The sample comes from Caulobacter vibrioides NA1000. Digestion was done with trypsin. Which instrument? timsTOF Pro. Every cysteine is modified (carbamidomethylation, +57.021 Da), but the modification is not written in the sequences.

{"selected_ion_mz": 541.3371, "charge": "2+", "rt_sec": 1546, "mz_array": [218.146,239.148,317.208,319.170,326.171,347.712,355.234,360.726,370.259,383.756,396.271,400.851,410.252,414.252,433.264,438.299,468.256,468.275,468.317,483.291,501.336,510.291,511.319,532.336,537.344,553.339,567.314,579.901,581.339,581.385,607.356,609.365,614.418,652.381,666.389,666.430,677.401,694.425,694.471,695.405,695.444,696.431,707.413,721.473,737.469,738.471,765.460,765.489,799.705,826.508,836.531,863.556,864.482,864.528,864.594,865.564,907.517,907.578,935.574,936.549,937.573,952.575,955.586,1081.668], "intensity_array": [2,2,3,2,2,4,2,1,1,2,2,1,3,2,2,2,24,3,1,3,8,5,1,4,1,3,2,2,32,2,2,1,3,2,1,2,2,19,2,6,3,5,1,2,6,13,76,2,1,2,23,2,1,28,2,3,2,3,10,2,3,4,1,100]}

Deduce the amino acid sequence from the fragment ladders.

Precursor record: m/z 541.3371 | charge 2+ | neutral mass 1080.660 Da.

We read the y series from the C-terminus, starting from water plus a proton (19.018):
y2 218.146: +199.128 = possibly A + K (order not shown)
y 501.336: +283.190 = residues not identified by this step
y 614.418: +113.082 = L/I
y 826.508: +212.090 = possibly D + P (order not shown)
Gap from the last y ion to MH+: 255.16 = possibly R + V (order not shown)

Stepping through the b ions from the N-terminus, beginning from a proton (1.007):
b 468.256: +467.249 = residues not identified by this step
b 581.339: +113.083 = L/I
b 694.425: +113.086 = L/I
b 765.460: +71.035 = A
b 864.528: +99.068 = V
b 935.574: +71.046 = A
The last b ion falls 128.08 short of MH+ minus water, which corresponds to K

Putting the steps together: [255.16 Da][212.090 Da]LLAVAK. This is not a full sequence. Any L could be I.

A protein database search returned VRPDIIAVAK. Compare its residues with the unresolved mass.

- VR: calculated 255.170, observed 255.16
- PD: calculated 212.080, observed 212.090
Peptide mass: 1080.666 Da (calculated).

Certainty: confident, 99%
Annotation: p = 1081.668; b7 = 765.460; b5 = 581.339; b8 = 864.528; b4 = 468.256; a8 = 836.531; b6 = 694.425; b9 = 935.574; y5 = 501.336; a7 = 737.469; PDIIA internal = 510.291; p-H2O^2 = 532.336; b6^2 = 347.712; y9-NH3^2 = 483.291; y6 = 614.418; b2-NH3 = 239.148; y8 = 826.508; y2 = 218.146; b6-NH3 = 677.401; IAVA internal = 355.234; a6 = 666.430; PDI internal = 326.171